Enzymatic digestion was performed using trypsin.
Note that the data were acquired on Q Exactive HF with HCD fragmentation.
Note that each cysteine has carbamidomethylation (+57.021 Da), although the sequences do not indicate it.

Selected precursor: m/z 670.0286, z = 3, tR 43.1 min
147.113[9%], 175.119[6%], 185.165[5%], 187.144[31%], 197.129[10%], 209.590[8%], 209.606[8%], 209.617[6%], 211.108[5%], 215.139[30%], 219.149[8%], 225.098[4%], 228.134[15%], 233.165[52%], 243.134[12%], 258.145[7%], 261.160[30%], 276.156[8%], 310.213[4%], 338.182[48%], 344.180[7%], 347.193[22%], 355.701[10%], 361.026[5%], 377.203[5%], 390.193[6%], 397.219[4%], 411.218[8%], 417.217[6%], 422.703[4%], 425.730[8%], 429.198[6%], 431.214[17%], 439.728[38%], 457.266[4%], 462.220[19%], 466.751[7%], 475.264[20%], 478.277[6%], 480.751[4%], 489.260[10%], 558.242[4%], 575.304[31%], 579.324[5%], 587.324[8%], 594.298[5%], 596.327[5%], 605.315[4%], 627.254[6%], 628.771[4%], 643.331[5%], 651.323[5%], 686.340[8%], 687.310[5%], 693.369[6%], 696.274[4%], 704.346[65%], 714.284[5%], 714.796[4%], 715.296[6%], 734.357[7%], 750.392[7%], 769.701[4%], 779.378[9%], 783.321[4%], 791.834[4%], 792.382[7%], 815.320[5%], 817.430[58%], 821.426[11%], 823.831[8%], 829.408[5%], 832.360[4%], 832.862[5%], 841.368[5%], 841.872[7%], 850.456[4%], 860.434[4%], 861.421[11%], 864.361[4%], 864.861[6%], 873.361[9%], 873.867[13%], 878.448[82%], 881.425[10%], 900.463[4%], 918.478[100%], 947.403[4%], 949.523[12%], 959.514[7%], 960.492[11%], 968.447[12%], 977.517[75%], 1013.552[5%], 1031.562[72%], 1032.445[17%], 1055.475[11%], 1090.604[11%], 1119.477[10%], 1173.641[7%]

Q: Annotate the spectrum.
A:
y1 +K: 147.113
y2 +E: 276.156
y3 +A: 347.193
y4 +D: 462.220
y5 +L: 575.304
y6 +E: 704.346
y7 +I: 817.430
y8 +T: 918.478
y9 +I: 1031.562
b2 +VQ: 228.134
b4 +LH: 478.277
b5 +T: 579.324
b6 +N: 693.369
b7 +Q: 821.426
b7 2+: 411.218
b8 +G: 878.448
b8 2+: 439.728
b9 +V: 977.517
b9 2+: 489.260
b10 +I: 1090.604
b11 2+ +T: 596.327
y2-H2O: 258.145
y6-H2O: 686.340
y8-H2O: 900.463
y9-H2O: 1013.552
b2-NH3: 211.108
b6-H2O 2+: 338.182
b8-H2O: 860.434
b8-NH3: 861.421
b8-NH3 2+: 431.214
b9-H2O: 959.514
b9-NH3: 960.492
b9-NH3 2+: 480.751
b11-H2O: 1173.641
b11-H2O 2+: 587.324
a8: 850.456
a9: 949.523
int. IT-CO: 187.144
int. IT-H2O: 197.129
int. IT: 215.139
int. IE: 243.134
int. TIE: 344.180
int. ELDA: 429.198
int. ITIE: 457.266

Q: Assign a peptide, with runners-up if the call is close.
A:
1. VQLHTNQGVITIELDAEK 0.99

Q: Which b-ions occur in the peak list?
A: b2, b4, b5, b6, b7, b8, b9, b10 and b11.